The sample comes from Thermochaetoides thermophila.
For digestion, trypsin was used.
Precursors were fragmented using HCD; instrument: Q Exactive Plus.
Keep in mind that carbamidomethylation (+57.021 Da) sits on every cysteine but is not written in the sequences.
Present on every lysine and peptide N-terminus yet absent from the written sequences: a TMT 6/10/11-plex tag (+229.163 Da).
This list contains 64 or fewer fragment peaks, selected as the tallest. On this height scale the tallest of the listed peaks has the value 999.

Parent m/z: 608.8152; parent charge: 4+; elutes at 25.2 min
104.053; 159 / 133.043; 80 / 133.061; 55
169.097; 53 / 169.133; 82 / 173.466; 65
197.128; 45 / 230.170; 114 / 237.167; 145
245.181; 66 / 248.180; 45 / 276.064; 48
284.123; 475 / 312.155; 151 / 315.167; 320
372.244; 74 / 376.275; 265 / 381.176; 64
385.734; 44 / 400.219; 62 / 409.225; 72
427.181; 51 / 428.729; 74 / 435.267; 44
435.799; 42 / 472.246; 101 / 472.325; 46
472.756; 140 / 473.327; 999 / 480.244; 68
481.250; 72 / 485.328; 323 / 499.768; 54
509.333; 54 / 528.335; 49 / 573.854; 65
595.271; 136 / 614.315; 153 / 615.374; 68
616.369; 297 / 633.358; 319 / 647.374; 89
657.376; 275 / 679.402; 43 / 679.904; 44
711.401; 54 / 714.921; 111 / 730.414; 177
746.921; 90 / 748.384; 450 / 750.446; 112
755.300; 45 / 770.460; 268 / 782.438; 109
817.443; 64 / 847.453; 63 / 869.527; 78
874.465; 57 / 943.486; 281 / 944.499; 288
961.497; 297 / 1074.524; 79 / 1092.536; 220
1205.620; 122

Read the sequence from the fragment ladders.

The 4+ precursor ion, m/z 608.8152, has neutral mass 2431.232 Da.

y series, read from the C-terminus, starting from water plus a proton (19.018):
y1 376.275: +357.257 = K(+229.16)
y2 473.327: +97.052 = P
y3 633.358: +160.031 = C(+57.02)
y4 748.384: +115.026 = D
y5 847.453: +99.069 = V
y6 944.499: +97.046 = P
Step from the final y ion to the whole peptide (MH+): 1487.74 = a gap (residues unknown)

Series: b; read from: N-terminus; start: a proton (1.007):
b2 372.244: +371.237 = maybe A + A, after taking off the terminal +229.16
b3 485.328: +113.084 = L/I
b4 616.369: +131.041 = M
b5 730.414: +114.045 = N
b6 817.443: +87.029 = S
b7 874.465: +57.022 = G
b8 961.497: +87.032 = S
b9 1092.536: +131.039 = M
b10 1205.620: +113.084 = L/I

Across the two ladders, b 1205.620 to the complement of y 944.499: 283.13 = tentatively P + W, order unknown

The steps fix [371.237]LMNSGSML[283.13]PVDCPK, where a mass stands for residues that they leave open. L stands for leucine or isoleucine, which have the same mass.

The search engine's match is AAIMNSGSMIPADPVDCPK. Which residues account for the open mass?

371.237: [TMT6plex]-AA, 371.237 by calculation
283.13: PAD, 283.117 by calculation
The whole peptide comes to 2431.232 Da, against 2431.232 measured.

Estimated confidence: near certain, 99%
What each peak is: 104.053: M immonium, 133.043: C(cam) immonium, 169.097: internal-PA, 169.133: internal-PV-CO, 197.128: internal-PV, 230.170: whole tag, 237.167: y(2)++, 276.064: internal-DC, 284.123: internal-PAD, 312.155: internal-DPV, 372.244: b(2), 376.275: y(1), 381.176: internal-PADP, 427.181: internal-DPVD, 472.756: y(6)++, 473.327: y(2), 480.244: internal-PADPV, 485.328: b(3), 595.271: internal-PADPVD, 614.315: y(9)++, 616.369: b(4), 633.358: y(3), 730.414: b(5), 748.384: y(4), 817.443: b(6), 847.453: y(5), 874.465: b(7), 943.486: b(8)-H2O, 944.499: y(6), 961.497: b(8), 1074.524: b(9)-H2O, 1092.536: b(9), 1205.620: b(10)